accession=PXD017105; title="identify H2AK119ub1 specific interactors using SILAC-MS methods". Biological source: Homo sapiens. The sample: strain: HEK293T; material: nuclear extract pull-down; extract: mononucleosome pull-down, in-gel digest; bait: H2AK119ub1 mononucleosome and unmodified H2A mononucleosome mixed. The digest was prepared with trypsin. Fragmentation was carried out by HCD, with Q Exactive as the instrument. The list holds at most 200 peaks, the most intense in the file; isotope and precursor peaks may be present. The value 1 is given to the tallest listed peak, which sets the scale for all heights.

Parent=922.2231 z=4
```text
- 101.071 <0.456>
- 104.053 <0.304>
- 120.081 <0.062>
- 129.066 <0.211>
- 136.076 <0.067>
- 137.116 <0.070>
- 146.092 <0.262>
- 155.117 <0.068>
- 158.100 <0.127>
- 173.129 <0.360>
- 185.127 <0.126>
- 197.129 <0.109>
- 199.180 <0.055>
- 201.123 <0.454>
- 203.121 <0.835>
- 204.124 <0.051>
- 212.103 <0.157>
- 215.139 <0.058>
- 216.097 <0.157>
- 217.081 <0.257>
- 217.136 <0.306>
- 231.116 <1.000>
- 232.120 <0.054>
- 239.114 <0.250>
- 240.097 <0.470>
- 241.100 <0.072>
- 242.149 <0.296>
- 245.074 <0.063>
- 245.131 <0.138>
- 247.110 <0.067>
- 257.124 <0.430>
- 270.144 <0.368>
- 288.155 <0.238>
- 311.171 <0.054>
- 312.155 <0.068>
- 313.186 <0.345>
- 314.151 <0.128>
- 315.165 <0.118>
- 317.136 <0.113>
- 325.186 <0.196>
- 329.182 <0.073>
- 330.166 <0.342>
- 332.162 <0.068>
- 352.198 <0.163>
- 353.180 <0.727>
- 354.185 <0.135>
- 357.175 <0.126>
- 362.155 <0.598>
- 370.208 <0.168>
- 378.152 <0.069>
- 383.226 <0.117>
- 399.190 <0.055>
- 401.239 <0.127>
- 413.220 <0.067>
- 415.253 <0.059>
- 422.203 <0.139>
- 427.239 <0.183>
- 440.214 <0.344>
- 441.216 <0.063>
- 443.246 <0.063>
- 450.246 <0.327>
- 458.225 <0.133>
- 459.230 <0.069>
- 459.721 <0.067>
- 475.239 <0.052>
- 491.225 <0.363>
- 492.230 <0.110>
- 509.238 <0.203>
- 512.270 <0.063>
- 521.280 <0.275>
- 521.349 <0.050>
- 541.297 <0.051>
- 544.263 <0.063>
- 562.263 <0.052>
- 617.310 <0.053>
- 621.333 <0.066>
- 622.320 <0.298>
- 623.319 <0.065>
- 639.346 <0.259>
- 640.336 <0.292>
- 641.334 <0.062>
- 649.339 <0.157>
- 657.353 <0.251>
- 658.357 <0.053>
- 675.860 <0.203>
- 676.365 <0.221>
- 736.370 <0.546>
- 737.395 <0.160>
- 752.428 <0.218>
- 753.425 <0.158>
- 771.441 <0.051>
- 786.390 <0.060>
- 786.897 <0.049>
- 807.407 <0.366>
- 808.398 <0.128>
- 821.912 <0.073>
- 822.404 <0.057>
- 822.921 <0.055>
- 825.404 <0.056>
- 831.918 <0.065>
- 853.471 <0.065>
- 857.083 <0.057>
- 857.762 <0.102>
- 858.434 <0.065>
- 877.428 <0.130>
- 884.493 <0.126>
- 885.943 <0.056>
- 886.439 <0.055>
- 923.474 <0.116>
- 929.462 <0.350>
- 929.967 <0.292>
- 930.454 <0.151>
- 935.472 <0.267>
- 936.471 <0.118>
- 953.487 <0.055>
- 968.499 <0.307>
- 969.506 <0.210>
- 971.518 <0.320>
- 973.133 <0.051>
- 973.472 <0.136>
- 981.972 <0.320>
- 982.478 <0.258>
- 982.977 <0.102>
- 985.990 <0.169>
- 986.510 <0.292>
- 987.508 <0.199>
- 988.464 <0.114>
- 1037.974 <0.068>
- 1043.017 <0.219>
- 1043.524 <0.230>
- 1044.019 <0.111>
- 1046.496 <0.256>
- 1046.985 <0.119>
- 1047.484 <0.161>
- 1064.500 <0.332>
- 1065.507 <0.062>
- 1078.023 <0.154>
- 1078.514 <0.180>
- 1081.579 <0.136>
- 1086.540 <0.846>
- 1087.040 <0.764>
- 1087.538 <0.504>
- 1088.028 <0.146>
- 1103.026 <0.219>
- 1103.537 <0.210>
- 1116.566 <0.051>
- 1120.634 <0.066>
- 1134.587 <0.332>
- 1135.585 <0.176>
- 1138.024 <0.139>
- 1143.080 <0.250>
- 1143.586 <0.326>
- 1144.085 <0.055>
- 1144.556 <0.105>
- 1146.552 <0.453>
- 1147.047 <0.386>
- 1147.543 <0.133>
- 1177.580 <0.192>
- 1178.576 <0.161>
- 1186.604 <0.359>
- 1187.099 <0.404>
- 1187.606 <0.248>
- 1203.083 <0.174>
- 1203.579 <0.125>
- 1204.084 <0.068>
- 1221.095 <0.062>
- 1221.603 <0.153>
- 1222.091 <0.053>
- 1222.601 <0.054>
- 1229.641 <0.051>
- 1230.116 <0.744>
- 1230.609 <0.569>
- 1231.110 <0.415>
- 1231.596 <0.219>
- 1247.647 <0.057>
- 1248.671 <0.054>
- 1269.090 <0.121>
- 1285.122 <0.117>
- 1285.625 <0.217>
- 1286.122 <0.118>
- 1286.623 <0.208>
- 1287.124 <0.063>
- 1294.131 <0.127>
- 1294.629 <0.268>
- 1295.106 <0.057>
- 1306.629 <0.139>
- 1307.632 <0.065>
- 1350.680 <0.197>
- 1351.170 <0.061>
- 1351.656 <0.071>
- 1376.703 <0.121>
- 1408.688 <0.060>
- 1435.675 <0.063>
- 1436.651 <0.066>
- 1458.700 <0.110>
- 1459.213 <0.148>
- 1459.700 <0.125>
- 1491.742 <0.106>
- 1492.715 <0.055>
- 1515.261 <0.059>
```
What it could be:
  QQLSSLITDLQSSISNLSQAK(+8)EELEQASQAHGAR(+10) 99%
Modified residues: a heavy SILAC label on K21 and a heavy SILAC label on R34
Molecular formula: C140[13C]12H255N41[15N]6O58
Mass error: -1.1 ppm
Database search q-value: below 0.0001
Source protein: Nuclear mitotic apparatus protein 1 (NUMA1, Q14980)
Neutral mass: 3684.863 Da
Ions assigned:
185.127 → y1+
313.186 → y3+
450.246 → y4+
521.280 → y5+
649.339 → y6+
736.370 → y7+
807.407 → y8+
935.472 → y9+
1064.500 → y10+
1177.580 → y11+
1306.629 → y12+
1435.675 → y13+
786.390 → y14++
821.912 → y15++
885.943 → y16++
929.462 → y17++
985.990 → y18++
1043.017 → y19++
1086.540 → y20++
1143.080 → y21++
1186.604 → y22++
1230.116 → y23++
1294.131 → y24++
1350.680 → y25++
1458.700 → y27++
1515.261 → y28++
257.124 → b2+
370.208 → b3+
544.263 → b5+
657.353 → b6+
986.510 → b9+
459.721 → y9-NH3++
1046.496 → y10-H2O+
877.428 → y16-NH3++
1078.023 → y20-NH3++
1134.587 → y21-NH3++
1221.095 → y23-H2O++
1221.603 → y23-NH3++
1285.122 → y24-H2O++
1285.625 → y24-NH3++
239.114 → b2-H2O+
240.097 → b2-NH3+
352.198 → b3-H2O+
353.180 → b3-NH3+
440.214 → b4-NH3+
639.346 → b6-H2O+
640.336 → b6-NH3+
752.428 → b7-H2O+
853.471 → b8-H2O+
968.499 → b9-H2O+
1081.579 → b10-H2O+
101.071 → a1+
129.066 → internal GA
173.129 → internal LS-CO
197.129 → internal IT-H2O
201.123 → internal LS
215.139 → internal IT
216.097 → internal QS
217.081 → internal TD
242.149 → internal QL
270.144 → internal LSS-H2O
288.155 → internal LSS
311.171 → internal QLS-H2O
312.155 → internal ITD-H2O
315.165 → internal ISN
329.182 → internal QLS
330.166 → internal ITD
357.175 → internal DLQ
401.239 → internal LSSL
415.253 → internal SLIT
443.246 → internal LITD
458.225 → internal TDLQ
241.100 → b2-NH3+ iso1
354.185 → b3-NH3+ iso1
441.216 → b4-NH3+ iso1
459.230 → internal TDLQ iso1
641.334 → b6-NH3+ iso1
658.357 → b6+ iso1
753.425 → b7-H2O+ iso1
786.897 → y14++ iso1
886.439 → y16++ iso1
929.967 → y17++ iso1
936.471 → y9+ iso1
969.506 → b9-H2O+ iso1
987.508 → b9+ iso1
1043.524 → y19++ iso1
1044.019 → y19++ iso2
1065.507 → y10+ iso1
1087.040 → y20++ iso1
1087.538 → y20++ iso2
1143.586 → y21++ iso1
1144.085 → y21++ iso2
1178.576 → y11+ iso1
1187.099 → y22++ iso1
1187.606 → y22++ iso2
1230.609 → y23++ iso1
1231.110 → y23++ iso2
1286.122 → y24-NH3++ iso1
1286.623 → y24-NH3++ iso2
1287.124 → y24-NH3++ iso3
1294.629 → y24++ iso1
1307.632 → y12+ iso1
1351.170 → y25++ iso1
1459.213 → y27++ iso1